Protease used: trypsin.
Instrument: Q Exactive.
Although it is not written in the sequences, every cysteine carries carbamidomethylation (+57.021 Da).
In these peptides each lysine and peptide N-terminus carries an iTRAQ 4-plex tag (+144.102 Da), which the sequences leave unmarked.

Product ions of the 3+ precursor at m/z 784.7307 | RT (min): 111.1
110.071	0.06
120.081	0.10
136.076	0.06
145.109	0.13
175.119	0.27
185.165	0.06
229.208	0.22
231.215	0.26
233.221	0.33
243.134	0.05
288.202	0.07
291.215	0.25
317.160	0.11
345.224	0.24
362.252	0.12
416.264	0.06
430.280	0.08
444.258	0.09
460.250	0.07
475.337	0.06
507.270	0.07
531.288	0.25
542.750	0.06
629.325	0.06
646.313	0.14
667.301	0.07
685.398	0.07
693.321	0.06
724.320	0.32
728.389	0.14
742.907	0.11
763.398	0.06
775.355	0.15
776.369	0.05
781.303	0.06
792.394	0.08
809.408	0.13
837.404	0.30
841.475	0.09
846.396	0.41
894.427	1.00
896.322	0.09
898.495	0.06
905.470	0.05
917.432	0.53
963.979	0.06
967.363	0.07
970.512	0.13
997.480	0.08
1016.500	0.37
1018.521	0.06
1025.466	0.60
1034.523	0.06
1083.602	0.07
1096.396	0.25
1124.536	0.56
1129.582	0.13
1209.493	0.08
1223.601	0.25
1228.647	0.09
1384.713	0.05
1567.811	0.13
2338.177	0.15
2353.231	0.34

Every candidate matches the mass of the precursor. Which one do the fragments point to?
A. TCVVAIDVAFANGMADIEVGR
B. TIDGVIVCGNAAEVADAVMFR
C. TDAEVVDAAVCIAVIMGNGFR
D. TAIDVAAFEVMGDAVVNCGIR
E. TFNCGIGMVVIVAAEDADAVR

E, namely TFNCGIGMVVIVAAEDADAVR. Matches among the b and y ions: 2 for A, 4 for B, 2 for C, 4 for D and 19 for E.

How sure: 0.99
Peaks accounted for:
175.119	y(1) +R
345.224	y(3) +AV
460.250	y(4) +D
531.288	y(5) +A
646.313	y(6) +D
775.355	y(7) +E
846.396	y(8) +A
917.432	y(9) +A
1016.500	y(10) +V
1129.582	y(11) +I
1228.647	y(12) +V
507.270	b(3) +TFN
667.301	b(4) +C
724.320	b(5) +G
837.404	b(6) +I
894.427	b(7) +G
1025.466	b(8) +M
1124.536	b(9) +V
1223.601	b(10) +V
809.408	a(6)
120.081	Imm-F
145.109	whole tag